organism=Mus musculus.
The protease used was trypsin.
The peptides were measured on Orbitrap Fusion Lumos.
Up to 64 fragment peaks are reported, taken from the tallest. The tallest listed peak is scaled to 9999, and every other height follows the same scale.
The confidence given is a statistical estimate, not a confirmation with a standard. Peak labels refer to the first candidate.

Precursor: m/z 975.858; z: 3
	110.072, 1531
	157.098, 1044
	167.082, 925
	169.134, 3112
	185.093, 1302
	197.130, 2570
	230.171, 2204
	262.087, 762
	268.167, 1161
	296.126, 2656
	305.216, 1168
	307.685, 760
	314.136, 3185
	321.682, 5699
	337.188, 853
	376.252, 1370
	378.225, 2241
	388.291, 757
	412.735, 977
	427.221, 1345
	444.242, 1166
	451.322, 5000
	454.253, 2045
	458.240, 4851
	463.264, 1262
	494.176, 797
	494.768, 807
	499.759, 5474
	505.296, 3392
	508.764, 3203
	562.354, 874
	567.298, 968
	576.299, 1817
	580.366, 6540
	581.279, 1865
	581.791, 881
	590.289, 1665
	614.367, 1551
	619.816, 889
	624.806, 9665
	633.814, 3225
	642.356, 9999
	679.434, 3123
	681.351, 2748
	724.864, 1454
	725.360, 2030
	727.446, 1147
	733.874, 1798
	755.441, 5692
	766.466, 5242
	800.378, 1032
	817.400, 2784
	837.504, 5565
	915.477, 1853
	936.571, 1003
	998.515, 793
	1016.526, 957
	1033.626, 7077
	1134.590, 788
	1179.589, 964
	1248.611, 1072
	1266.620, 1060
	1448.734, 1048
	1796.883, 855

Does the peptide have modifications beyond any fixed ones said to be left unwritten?
Yes, it bears a TMTpro tag on the N-terminus, carbamidomethylation on C5 and a TMTpro tag on K21.

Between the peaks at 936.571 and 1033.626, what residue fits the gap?
The match is proline (P): gap 97.055, residue mass 97.053.

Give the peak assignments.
{"y1 +K(tmtpro)": 451.322, "y2 +E": 580.366, "y3 +V": 679.434, "y4 +S": 766.466, "y5 +A": 837.504, "y6 +V": 936.571, "y7 +P": 1033.626, "b1 +(tmtpro)-A": 376.252, "b2 +E": 505.296, "b3 +H": 642.356, "b3(2+)": 321.682, "b4 +I": 755.441, "b4(2+)": 378.225, "b5 +C(cam)": 915.477, "b5(2+)": 458.240, "b6 +T": 1016.526, "b6(2+)": 508.764, "b7 +Y": 1179.589, "b8 +S": 1266.620, "b8(2+)": 633.814, "b10(2+) +LS": 733.874, "y2-H2O": 562.354, "b6-H2O": 998.515, "b6-H2O(2+)": 499.759, "b8-H2O": 1248.611, "b8-H2O(2+)": 624.806, "b9-H2O(2+)": 681.351, "b10-H2O": 1448.734, "b10-H2O(2+)": 724.864, "a3": 614.367, "a4": 727.446, "internal SP-CO": 157.098, "internal SP-H2O": 167.082, "internal PV-CO": 169.134, "internal SP": 185.093, "internal PV": 197.130, "internal C(cam)T": 262.087, "internal PVA": 268.167, "internal PSE-H2O": 296.126, "internal PSE": 314.136, "internal PSEL": 427.221, "imm. H": 110.072, "cleaved tag": 305.216, "b10-H2O(2+) iso1": 725.360}

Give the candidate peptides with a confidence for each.
(tmtpro)-AEHIC(cam)TYSLSPSELPVASVEK(tmtpro)
Confidence: firm, 99%

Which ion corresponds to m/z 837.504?
The annotation at m/z 837.504 is y5, which stands for the last 5 residues (ASVEK), charge 1+.